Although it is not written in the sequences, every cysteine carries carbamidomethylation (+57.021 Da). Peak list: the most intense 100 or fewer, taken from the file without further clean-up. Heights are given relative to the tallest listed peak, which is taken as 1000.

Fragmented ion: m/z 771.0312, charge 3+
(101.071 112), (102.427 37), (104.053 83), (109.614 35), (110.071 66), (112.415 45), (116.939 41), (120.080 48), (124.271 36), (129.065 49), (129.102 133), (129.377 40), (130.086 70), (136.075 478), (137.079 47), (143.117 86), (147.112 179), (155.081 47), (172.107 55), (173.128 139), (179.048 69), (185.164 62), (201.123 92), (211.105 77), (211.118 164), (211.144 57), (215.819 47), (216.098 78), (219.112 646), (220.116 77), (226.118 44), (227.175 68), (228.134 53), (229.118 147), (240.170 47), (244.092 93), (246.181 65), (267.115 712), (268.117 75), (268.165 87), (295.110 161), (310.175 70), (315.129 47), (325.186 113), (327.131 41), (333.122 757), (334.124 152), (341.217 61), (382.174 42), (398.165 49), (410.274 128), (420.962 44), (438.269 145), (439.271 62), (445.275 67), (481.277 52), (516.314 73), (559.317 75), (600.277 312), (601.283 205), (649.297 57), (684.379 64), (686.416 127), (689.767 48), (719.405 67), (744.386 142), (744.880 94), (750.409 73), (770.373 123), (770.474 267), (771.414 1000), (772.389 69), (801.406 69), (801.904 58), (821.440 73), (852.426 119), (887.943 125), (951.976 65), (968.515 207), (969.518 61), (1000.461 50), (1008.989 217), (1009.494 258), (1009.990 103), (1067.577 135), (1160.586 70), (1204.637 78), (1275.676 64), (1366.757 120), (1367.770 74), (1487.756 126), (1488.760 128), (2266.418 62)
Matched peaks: 147.112 -> y1 +K, 246.181 -> y2 +V, 445.275 -> y4 +AQ, 516.314 -> y5 +A, 750.409 -> y7 +YA, 821.440 -> y8 +A, 968.515 -> y9 +F, 1067.577 -> y10 +V, 1204.637 -> y11 +H, 1275.676 -> y12 +A, 1487.756 -> y14 +PD, 744.386 -> y14²⁺, 852.426 -> y16²⁺ +TN[+0.9840], 887.943 -> y17²⁺ +A, 951.976 -> y19²⁺ +GA, 1008.989 -> y20²⁺ +N, 295.110 -> b2 +YM, 129.102 -> y1-H2O, 130.086 -> y1-NH3, 1000.461 -> y20-NH3²⁺, 267.115 -> a2, 382.174 -> int FAY, 101.071 -> immonium Q, 104.053 -> immonium M, 110.071 -> immonium H, 120.080 -> immonium F, 136.075 -> immonium Y, 137.079 -> immonium Y isotope, 268.117 -> a2 isotope, 969.518 -> y9 isotope, 1009.494 -> y20²⁺ isotope, 1009.990 -> y20²⁺ 2nd isotope, 1488.760 -> y14 isotope
Best hit: YMNGAATN[+0.9840]PDAHVFAYAAAQVK (75%) / YMN[+0.9840]GAATNPDAHVFAYAAAQVK (10%)
Localization is not certain.
Protein: Xylose isomerase (LOC116290900, A0A6P8HMK7)

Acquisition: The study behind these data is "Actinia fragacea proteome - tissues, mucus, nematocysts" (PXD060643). This one is from Actinia fragacea. Sample conditions: material: nematocysts; extract: SDT buffer protein extract, trypsin digest. Protease for the digest: trypsin. Mass spectrometer: Q Exactive HF.